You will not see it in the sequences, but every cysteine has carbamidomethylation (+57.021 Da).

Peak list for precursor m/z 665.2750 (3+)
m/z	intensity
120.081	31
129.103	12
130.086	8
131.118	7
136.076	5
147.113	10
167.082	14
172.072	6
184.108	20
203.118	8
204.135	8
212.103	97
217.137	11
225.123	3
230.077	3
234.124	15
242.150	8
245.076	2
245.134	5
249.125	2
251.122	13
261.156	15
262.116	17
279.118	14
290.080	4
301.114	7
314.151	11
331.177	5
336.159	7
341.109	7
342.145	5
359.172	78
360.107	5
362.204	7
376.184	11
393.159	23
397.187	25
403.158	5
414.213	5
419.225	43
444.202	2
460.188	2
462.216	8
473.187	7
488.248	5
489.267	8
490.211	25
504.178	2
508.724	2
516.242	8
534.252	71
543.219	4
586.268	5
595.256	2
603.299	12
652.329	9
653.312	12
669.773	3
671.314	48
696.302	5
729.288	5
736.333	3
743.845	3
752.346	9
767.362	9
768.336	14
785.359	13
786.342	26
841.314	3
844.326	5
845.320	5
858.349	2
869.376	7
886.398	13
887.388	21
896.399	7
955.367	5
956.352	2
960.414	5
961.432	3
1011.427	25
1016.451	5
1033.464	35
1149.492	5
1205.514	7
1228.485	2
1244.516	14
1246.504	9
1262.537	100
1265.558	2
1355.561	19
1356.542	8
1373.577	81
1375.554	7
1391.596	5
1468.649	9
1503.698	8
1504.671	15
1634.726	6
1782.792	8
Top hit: GNEFFCEVDEDYINDK, 0.90
Mods: only the fixed ones
Molecular formula: C86H120N20O33S
Calculated mass: 1992.8047 Da
Error: -0.8 ppm
Intensity explained: 11%
Bonds covered: 10 of 15
Precursor neutral mass: 1992.803 Da
Stretches of unproven order: G1-N2, C6-V8, N14-D15
Annotation: 120.081 -> imm(F), 129.103 -> y1-H2O, 130.086 -> y1-NH3, 136.076 -> imm(Y), 147.113 -> y1, 172.072 -> b2, 245.134 -> y4++, 301.114 -> b3, 376.184 -> y3, 489.267 -> y4, 595.256 -> b5, 652.329 -> y5, 767.362 -> y6, 896.399 -> y7, 1011.427 -> y8

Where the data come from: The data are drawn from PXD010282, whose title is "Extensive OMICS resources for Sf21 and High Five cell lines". The study's record names Spodoptera frugiperda and Trichoplusia ni. Recorded for this sample: strain: High Five; material: cells; extract: tryptic peptides, high pH reversed-phase prefractionated; method: MaxQuant Andromeda peak list, HCD FTMS. The digestion used trypsin. Processing: isotope clusters collapsed and converted to charge 1; other peaks left as measured.